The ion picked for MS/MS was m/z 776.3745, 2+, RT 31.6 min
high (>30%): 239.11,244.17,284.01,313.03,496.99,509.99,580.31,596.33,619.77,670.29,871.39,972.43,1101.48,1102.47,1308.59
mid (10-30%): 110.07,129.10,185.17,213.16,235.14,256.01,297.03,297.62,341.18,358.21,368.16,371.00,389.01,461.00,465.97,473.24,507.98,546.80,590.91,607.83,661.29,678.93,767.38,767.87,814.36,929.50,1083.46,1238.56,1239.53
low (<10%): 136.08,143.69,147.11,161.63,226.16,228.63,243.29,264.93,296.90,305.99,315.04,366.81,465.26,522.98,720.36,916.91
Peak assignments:
- y1 +K, 147.11
- y2 +P, 244.17
- y3 +N, 358.21
- y4 +D, 473.24
- y7 +PDE, 814.36
- y8 +G, 871.39
- y9 +T, 972.43
- y10 +E, 1101.48
- y11++ +H, 619.77
- y12++ +T, 670.29
- b2 +LV, 213.16
- b5 +THE, 580.31
- b12, 1308.59
- y1-H2O, 129.10
- y2-H2O, 226.16
- y3-NH3, 341.18
- y10-H2O, 1083.46
- y12-H2O++, 661.29
- a2, 185.17
- prec-NH3++, 767.87
- internal TH, 239.11
- internal THE, 368.16
- immonium H, 110.07
Call: LVTHETGPDEDNPK - firm
Theoretical neutral mass: 1550.7213 Da; Error: +8.5 ppm; Share of listed intensity explained: 51%; Bond coverage: 10 of 13

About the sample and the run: The sample comes from Homo sapiens. Fragmentation: HCD.